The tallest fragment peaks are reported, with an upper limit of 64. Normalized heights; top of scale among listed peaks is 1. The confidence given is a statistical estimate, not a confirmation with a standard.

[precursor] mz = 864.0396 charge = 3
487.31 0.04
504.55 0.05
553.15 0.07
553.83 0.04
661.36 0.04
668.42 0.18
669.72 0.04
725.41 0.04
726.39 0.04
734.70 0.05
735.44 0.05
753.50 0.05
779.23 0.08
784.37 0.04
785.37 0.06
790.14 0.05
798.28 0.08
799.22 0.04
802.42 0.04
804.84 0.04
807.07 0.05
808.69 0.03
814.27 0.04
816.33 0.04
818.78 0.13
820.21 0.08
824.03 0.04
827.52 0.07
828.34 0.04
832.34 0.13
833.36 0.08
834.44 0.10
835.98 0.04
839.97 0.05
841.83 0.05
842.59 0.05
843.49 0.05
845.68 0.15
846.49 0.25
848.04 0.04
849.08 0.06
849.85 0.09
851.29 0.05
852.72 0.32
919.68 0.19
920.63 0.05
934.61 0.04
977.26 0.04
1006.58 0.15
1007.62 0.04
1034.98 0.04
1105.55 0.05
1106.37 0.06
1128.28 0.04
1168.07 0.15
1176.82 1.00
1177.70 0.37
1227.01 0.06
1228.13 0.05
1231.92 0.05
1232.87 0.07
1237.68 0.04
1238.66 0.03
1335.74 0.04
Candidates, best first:
* HTPNTSDNEGSDTEVC(+71.04)GSNSPSKR: 0.70
Neutral mass: 2589.097 Da
Matched peaks:
- y4, 487.31
- y12²⁺, 668.42
- y15²⁺, 798.28
- y23³⁺, 818.78
- y8, 832.34
- y8 isotope, 833.36
- y17²⁺, 919.68
- y9, 1006.58
- y9 isotope, 1007.62
- y10, 1105.55
- y22²⁺, 1176.82
- y23²⁺, 1227.01
- y12, 1335.74

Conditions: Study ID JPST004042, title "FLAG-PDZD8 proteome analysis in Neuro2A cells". The analysed material came from Mus musculus. The sample: strain: Neuro2A; material: cells; extract: anti-FLAG immunoprecipitate, SDS-PAGE separated. The proteins underwent trypsin digestion. Measured on LTQ Orbitrap. Low-resolution MS/MS; allow 0.5 m/z on fragment masses.